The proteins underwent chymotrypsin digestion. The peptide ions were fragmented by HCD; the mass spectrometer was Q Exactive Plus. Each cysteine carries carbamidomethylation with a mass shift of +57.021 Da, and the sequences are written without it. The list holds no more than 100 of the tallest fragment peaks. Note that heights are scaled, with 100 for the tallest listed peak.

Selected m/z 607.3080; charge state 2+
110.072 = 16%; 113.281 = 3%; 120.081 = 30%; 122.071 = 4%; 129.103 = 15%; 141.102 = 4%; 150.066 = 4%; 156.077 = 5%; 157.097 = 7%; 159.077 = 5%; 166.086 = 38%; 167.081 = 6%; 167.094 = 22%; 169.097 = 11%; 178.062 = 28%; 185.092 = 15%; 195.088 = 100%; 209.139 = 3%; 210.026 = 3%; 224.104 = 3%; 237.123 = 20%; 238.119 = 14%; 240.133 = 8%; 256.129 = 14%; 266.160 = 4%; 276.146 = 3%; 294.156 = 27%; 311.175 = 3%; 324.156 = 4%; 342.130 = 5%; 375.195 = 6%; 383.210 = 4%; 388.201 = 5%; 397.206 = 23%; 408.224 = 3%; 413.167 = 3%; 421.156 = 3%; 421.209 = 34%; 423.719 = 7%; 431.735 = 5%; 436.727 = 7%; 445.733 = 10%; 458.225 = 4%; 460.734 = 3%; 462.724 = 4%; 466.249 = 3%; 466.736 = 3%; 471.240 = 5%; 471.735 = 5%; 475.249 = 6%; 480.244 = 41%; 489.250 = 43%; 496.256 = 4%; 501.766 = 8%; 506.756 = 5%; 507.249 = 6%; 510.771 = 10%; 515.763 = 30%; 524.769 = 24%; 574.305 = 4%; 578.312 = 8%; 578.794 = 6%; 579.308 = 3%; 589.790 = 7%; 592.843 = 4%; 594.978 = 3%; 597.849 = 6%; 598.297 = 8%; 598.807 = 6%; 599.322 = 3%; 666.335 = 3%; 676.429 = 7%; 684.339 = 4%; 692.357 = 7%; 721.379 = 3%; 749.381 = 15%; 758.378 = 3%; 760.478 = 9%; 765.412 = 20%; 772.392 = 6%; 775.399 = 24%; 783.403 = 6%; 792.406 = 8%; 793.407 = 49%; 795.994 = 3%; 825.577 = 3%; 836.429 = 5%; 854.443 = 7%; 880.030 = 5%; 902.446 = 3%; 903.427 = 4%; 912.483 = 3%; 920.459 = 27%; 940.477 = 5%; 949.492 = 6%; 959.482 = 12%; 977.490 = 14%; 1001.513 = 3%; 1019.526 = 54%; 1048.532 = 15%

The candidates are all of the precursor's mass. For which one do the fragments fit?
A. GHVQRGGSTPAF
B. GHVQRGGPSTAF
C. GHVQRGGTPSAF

C
b and y ions matched to peaks: 15 for A, 15 for B and 20 for C.

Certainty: 0.99
What each peak is:
ion	m/z
imm H	110.072
imm F	120.081
int PS-CO	157.097
int GT	159.077
y1	166.086
int PS-H2O	167.081
a2	167.094
int PS	185.092
b2	195.088
y2	237.123
int GTP-H2O	238.119
int GTP	256.129
a3	266.160
b3-H2O	276.146
b3	294.156
y3	324.156
b8-H2O²⁺	388.201
b8²⁺	397.206
y4	421.209
b9-H2O²⁺	436.727
b9²⁺	445.733
y9²⁺	460.734
b10-H2O²⁺	480.244
b10²⁺	489.250
b11-H2O²⁺	515.763
b11²⁺	524.769
b5	578.312
y11²⁺	578.794
prec-H2O²⁺	598.297
b7	692.357
a8	765.412
b8-H2O	775.399
y8	792.406
b8	793.407
y9-H2O	902.446
y9-NH3	903.427
y9	920.459
a10	949.492
b10-H2O	959.482
b10	977.490
y10-H2O	1001.513
y10	1019.526
b11	1048.532